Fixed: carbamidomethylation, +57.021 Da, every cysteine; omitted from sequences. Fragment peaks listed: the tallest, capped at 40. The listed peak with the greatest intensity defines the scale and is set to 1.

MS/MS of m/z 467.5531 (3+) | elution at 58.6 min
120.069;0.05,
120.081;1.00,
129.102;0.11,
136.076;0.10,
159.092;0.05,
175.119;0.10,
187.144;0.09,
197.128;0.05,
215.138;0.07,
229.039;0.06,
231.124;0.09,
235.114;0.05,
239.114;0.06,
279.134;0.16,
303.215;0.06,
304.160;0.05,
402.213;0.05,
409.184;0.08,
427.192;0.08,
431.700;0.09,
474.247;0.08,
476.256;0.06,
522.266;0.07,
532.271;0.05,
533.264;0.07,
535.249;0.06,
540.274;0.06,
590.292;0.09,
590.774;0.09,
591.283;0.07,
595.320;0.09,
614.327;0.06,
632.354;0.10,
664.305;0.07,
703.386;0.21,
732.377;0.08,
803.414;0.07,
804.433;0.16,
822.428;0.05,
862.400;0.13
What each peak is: 120.081 is immonium F | 129.102 is y1-H2O | 159.092 is immonium W | 533.264 is y4 | 535.249 is b5 | 590.292 is y5 | 664.305 is b6-H2O
Rank 1: KGDFSFEGEAWK
Posterior probability: 0.90
Other contenders: none
Mods: none
Chemical formula: C65H89N15O20
Cleavages seen: 3 of 11
Protein match: Ribosomal protein S6 kinase alpha-5 (RPS6KA5, O75582)
Residues: 643-654
Precursor neutral mass: 1399.637 Da
Probably co-isolated: HTTSIFDDFAHYEKR/4 at m/z 467.47, with 175.119 is y1 | 239.114 is b2 | 303.215 is y2 | 427.192 is b4 | 540.274 is b5 | 595.320 is y4 | 732.377 is y5 | 803.414 is y6

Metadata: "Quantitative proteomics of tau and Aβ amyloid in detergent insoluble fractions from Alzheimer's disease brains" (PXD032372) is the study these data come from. The sample material stems from Homo sapiens. Conditions of this sample: material: frontal cortex; clinical group: Alzheimer's disease. Enzyme used for proteolysis: trypsin. Instrument: Orbitrap Eclipse (fragmentation by HCD).